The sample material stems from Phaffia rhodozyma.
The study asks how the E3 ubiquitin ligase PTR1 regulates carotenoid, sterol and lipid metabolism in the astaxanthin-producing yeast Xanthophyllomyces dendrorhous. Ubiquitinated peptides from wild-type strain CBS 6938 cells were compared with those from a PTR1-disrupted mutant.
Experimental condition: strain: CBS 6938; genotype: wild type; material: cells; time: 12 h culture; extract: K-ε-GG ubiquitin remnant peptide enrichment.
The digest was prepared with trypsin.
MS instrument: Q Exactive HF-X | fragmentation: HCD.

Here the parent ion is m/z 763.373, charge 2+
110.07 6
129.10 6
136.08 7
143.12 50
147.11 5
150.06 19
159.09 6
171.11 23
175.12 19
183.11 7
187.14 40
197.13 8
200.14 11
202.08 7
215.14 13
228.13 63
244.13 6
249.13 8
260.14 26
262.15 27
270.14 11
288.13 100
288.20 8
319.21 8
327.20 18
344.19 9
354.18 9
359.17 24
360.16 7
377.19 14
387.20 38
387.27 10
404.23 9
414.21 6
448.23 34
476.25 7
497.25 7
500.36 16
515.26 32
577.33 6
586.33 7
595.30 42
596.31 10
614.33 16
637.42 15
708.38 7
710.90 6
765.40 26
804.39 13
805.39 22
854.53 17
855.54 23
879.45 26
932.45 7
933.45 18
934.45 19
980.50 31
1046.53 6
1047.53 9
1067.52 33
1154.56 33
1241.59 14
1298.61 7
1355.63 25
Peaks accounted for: {"143.12": "a2", "159.09": "immonium W", "171.11": "b2", "175.12": "y1", "200.14": "a3", "202.08": "int GGS", "228.13": "b3", "262.15": "y2", "354.18": "b5-H2O", "448.23": "y3", "595.30": "y4", "708.38": "y5", "765.40": "y6", "879.45": "y7", "980.50": "y8", "1067.52": "y9", "1154.56": "y10", "1241.59": "y11", "1298.61": "y12", "1355.63": "y13"}
Call: GLGGSSSTNGLFWSR - 99%
PTMs: none | Formula: C66H100N20O22 | Theoretical neutral mass: 1524.7321 Da | Bonds covered: 13 of 14 | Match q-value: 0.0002 | Order taken from the database: G1-L2